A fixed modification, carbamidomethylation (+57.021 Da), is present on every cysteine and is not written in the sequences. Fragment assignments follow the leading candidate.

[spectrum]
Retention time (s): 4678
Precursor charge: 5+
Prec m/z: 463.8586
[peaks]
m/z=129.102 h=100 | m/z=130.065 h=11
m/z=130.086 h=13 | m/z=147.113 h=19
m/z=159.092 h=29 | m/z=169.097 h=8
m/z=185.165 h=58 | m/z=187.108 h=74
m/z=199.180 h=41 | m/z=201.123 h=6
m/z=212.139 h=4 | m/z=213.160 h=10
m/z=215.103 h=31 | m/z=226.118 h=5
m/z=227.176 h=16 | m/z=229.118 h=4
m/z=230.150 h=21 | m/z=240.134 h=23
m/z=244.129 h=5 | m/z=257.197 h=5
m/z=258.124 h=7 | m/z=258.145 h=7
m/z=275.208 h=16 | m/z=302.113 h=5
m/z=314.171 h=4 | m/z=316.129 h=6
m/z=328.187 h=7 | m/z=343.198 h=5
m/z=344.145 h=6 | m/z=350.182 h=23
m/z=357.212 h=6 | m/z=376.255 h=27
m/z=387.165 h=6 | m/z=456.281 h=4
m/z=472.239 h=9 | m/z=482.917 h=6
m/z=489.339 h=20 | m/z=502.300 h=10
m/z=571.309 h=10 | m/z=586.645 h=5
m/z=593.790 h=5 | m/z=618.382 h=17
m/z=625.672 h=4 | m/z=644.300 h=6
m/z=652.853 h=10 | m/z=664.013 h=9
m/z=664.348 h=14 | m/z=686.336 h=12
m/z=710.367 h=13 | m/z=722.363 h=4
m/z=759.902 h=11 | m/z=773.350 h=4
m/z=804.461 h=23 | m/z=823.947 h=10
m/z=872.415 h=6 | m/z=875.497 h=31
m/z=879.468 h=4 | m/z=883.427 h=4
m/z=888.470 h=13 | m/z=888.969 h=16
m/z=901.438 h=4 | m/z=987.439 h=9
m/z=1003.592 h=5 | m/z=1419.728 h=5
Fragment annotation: 147.113 y(1) | 275.208 y(2) | 376.255 y(3) | 489.339 y(4) | 618.382 y(5) | 804.461 y(6) | 875.497 y(7) | 1003.592 y(8) | 502.300 y(8)^2 | 652.853 y(10)^2 | 1419.728 y(11) | 710.367 y(11)^2 | 759.902 y(12)^2 | 823.947 y(13)^2 | 888.470 y(14)^2 | 625.672 y(15)^3 | 664.013 y(16)^3 | 227.176 b(2) | 129.102 y(1)-18 | 130.086 y(1)-17 | 257.197 y(2)-18 | 879.468 y(14)-18^2 | 199.180 a(2) | 314.171 int VDV | 328.187 int LVD | 343.198 int KVD | 344.145 int DVE | 357.212 int VEK | 387.165 int AWE | 456.281 int VEKV | 472.239 int DVEK | 159.092 Imm-W | 664.348 y(16)^3+i | 888.969 y(14)^2+i
Top candidate: ILVDVEKVDWDKAWEITKK
Match probability: 0.99
Molecular formula: C108H171N25O31 | Monoisotopic mass: 2314.2573 Da | Precursor mass error: -0.3 ppm | Share of listed intensity explained: 58% | Bond coverage: 16 of 18 | Neutral mass: 2314.257 Da

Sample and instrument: The specimen is from Homo sapiens. The digest was prepared with trypsin. The technique used to fragment the peptides was HCD.